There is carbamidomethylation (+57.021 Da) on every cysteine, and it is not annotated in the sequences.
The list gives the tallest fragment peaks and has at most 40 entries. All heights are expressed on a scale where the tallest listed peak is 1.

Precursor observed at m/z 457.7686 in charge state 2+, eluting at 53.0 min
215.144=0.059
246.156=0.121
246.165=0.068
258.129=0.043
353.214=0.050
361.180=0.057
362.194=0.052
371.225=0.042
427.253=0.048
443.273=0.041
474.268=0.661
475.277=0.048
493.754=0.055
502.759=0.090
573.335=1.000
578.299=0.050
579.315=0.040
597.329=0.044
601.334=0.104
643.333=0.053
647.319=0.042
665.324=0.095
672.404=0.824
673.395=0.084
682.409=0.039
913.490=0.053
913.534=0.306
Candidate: EIVVLDAR
Assignment confidence: firm
Modifications: none; Molecular formula: C40H71N11O13; Error: -0.7 ppm; Bond coverage: 5 of 7; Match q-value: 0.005; Precursor neutral mass: 913.523 Da; Residues whose order the peaks leave open: E1-I2, A7-R8
Labelled peaks: y2 (246.16); y3 (361.18); y4 (474.27); y5 (573.34); y6 (672.40); int. VVLD (427.25)

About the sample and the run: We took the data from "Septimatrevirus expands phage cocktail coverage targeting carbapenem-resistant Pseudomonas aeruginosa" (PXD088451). Proteolysis was carried out with trypsin. The instrument was timsTOF HT.